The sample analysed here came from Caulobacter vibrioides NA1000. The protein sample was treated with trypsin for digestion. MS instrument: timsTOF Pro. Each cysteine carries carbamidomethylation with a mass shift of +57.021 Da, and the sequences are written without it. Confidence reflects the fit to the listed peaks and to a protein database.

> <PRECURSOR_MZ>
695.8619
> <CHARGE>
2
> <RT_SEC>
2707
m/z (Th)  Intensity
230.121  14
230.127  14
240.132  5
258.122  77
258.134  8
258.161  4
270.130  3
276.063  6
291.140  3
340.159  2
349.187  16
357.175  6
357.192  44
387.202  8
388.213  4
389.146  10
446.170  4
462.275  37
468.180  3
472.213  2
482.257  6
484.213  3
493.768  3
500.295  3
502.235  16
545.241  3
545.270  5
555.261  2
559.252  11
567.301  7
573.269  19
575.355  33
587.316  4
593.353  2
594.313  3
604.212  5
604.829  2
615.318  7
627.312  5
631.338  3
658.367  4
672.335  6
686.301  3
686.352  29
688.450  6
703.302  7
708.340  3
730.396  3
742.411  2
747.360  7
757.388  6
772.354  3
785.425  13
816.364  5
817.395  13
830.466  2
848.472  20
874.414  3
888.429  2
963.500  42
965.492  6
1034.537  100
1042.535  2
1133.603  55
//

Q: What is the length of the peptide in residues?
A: Residue count: 12.

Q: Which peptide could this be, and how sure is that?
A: AWVADCLLLMAK
Probability: 99%
Next best: nothing close

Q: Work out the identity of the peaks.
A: 230.127 a2+, 258.122 b2+, 276.063 int DC, 349.187 y3+, 357.192 b3+, 387.202 int CLL, 389.146 int DCL, 446.170 int VADC, 462.275 y4+, 482.257 y8++, 502.235 int DCLL, 567.301 y10++, 575.355 y5+, 688.450 y6+, 816.364 b7+, 848.472 y7+, 963.500 y8+, 1034.537 y9+, 1042.535 b9+, 1133.603 y10+

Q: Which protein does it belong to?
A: Tetratricopeptide repeat family protein (CCNA_01479, A0A0H3C7F9), residues 419 to 430.

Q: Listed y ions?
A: y3, y4, y5, y6, y7, y8, y9 and y10.

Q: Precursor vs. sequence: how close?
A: theoretical_mz=695.8647; error=-4.0 ppm.

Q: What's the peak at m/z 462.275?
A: The signal at m/z 462.275 corresponds to y4+, namely the last 4 residues (LMAK), charge 1+.